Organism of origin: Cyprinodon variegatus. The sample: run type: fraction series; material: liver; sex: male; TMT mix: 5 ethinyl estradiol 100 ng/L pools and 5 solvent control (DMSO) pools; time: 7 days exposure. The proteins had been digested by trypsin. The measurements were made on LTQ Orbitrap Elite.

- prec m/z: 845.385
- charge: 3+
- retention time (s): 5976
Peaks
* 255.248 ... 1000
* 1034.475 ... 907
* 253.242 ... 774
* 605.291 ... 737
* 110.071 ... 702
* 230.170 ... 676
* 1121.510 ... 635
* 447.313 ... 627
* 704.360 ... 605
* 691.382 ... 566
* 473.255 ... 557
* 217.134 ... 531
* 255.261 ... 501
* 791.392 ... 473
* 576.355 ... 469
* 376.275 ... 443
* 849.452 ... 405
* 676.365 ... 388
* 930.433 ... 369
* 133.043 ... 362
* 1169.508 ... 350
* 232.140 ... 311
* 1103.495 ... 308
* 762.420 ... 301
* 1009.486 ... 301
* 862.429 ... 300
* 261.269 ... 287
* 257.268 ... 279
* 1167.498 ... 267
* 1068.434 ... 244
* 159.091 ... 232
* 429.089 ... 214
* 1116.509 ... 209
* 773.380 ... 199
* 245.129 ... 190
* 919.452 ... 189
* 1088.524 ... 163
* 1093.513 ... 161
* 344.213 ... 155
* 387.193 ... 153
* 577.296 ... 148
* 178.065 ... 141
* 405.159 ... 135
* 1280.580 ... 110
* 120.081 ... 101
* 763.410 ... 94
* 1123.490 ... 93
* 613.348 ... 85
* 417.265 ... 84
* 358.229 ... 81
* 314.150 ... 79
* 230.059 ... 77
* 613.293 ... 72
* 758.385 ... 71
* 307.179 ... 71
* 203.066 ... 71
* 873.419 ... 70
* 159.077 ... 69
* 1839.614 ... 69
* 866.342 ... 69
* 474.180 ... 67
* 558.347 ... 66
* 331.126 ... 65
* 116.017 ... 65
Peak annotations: 1034.475 [b8], 605.291 [b3], 230.170 [cleaved tag], 1121.510 [b9], 447.313 [y2], 704.360 [b4], 691.382 [y4], 217.134 [int PF-CO], 791.392 [b5], 576.355 [y3], 376.275 [y1], 849.452 [y6], 676.365 [a4], 133.043 [immonium C(cam)], 1169.508 [y8], 1103.495 [b9-H2O], 762.420 [y5], 1009.486 [y7], 862.429 [b6], 773.380 [b5-H2O], 245.129 [int PF], 919.452 [b7], 1093.513 [a9], 344.213 [b1], 577.296 [a3], 405.159 [int PFC[Carbamidomethyl]], 120.081 [immonium F], 417.265 [a2], 203.066 [int DS], 159.077 [int SA], 558.347 [y3-H2O], 331.126 [int SAGD]
Peptide: [TMT6plex]-NTC[Carbamidomethyl]VSAGDSPFC[Carbamidomethyl]C[Carbamidomethyl]SADEAK[TMT6plex] (confidence 99%)
Modifications: a TMT 6/10/11-plex tag on the N-terminus, carbamidomethylation on C3, carbamidomethylation on C12, carbamidomethylation on C13 and a TMT 6/10/11-plex tag on K19 | Chemical formula: C97[13C]8H166N26[15N]2O38S3 | Monoisotopic mass: 2533.1289 Da | Intensity explained: 59% | Cleavages seen: 16 of 18 | Source protein: inorganic diphosphatase (A0A3Q2E7E2) | Protein's organism: Cyprinodon variegatus | Measured neutral mass: 2533.133 Da